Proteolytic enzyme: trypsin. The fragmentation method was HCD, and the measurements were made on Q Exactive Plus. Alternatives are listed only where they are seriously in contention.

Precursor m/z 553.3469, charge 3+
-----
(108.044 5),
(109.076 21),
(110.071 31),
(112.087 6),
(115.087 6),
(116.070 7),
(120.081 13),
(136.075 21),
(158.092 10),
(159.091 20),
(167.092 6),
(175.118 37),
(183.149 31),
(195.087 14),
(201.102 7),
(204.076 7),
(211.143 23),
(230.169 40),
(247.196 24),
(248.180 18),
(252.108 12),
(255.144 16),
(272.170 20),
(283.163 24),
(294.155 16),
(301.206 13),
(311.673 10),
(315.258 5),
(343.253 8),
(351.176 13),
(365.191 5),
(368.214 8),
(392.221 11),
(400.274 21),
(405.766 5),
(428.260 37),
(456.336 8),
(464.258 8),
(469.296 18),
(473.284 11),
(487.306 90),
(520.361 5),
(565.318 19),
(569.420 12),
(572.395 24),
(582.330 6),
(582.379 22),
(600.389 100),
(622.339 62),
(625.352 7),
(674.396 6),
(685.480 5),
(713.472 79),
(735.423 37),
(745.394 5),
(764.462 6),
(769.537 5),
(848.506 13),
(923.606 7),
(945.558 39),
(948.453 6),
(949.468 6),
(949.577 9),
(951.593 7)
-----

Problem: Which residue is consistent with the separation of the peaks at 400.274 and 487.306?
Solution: The spacing comes out at 87.032. That corresponds to serine (S), residue mass 87.032.

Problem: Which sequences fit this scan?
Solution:
1. (tmt)-AVSILPLLGHGVPR (0.99)

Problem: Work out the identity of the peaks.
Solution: 175.118 y1 +R, 272.170 y2 +P, 428.260 y4 +GV, 565.318 y5 +H, 283.163 y5++, 622.339 y6 +G, 311.673 y6++, 735.423 y7 +L, 368.214 y7++, 848.506 y8 +L, 945.558 y9 +P, 473.284 y9++, 301.206 b1 +(tmt)-A, 400.274 b2 +V, 487.306 b3 +S, 600.389 b4 +I, 713.472 b5 +L, 923.606 b7 +PL, 158.092 y1-NH3, 255.144 y2-NH3, 469.296 b3-H2O, 582.379 b4-H2O, 572.395 a4, 685.480 a5, 167.092 int. GH-CO, 183.149 int. LP-CO, 195.087 int. GH, 211.143 int. LP, 252.108 int. GHG, 294.155 int. HGV, 351.176 int. GHGV, 365.191 int. LGHG, 110.071 Imm-H, 112.087 Imm-R-NH3, 230.169 whole tag

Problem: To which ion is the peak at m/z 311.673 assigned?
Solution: The ion y6++ accounts for m/z 311.673: the last 6 residues (GHGVPR), charge 2+.